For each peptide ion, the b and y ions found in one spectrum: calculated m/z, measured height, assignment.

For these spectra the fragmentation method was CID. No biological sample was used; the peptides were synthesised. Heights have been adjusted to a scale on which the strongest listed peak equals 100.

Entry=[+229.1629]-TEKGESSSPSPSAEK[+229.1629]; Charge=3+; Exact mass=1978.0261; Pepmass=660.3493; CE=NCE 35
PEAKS
(331.2179; 1) b1
(376.2757; 19) y1
(380.7238; 100) y5^2+
(387.7134; 2) b5^2+
(424.2398; 4) y6^2+
(431.2294; 3) b6^2+
(460.2605; 1) b2
(472.7661; 89) y7^2+
(474.7454; 2) b7^2+
(505.3183; 30) y2
(516.2822; 16) y8^2+
(518.2614; 23) b8^2+
(559.7982; 4) y9^2+
(566.7878; 7) b9^2+
(576.3555; 23) y3
(588.3555; 5) b3
(603.3142; 10) y10^2+
(610.3038; 40) b10^2+
(645.3769; 8) b4
(663.3875; 2) y4
(696.3463; 2) y12^2+
(702.3463; 9) b12^2+
(737.8648; 14) b13^2+
(760.4402; 76) y5
(774.4195; 11) b5
(802.3860; 11) b14^2+
(847.4723; 14) y6
(861.4515; 9) b6
(944.5250; 73) y7
(948.4836; 13) b7
(1031.5570; 5) y8
(1035.5156; 70) b8
(1118.5891; 3) y9
(1205.6211; 1) y10
(1219.6003; 18) b10
//

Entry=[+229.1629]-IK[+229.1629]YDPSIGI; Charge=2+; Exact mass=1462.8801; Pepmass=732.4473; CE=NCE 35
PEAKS
(343.2543; 1) b1
(486.2922; 6) y5
(489.8049; 100) b4^2+
(561.3239; 9) y8^2+
(581.8472; 11) b6^2+
(601.3192; 3) y6
(638.3893; 10) b7^2+
(666.9000; 16) b8^2+
(700.5121; 19) b2
(863.5755; 1) b3
(978.6024; 18) b4
(1121.6404; 2) y8
//

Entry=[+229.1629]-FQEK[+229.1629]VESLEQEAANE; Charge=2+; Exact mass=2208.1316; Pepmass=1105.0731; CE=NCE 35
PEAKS
(377.2386; 2) b1
(505.2972; 2) b2
(634.3398; 5) b3
(653.8740; 8) b7^2+
(661.2787; 2) y6
(710.4160; 10) b8^2+
(774.9373; 27) b9^2+
(790.3214; 1) y7
(838.9666; 25) b10^2+
(852.9281; 2) y13^2+
(903.4054; 97) y8
(916.9574; 5) y14^2+
(939.0065; 100) b12^2+
(974.5250; 70) b13^2+
(990.4374; 3) y9
(991.5977; 9) b4
(1031.5465; 86) b14^2+
(1090.6661; 7) b5
(1119.4800; 2) y10
(1218.5485; 1) y11
(1219.7087; 19) b6
(1306.7407; 5) b7
(1419.8248; 8) b8
(1548.8674; 13) b9
(1575.8064; 3) y12
(1676.9259; 4) b10
(1704.8490; 1) y13
(1805.9685; 2) b11
(1832.9075; 4) y14
//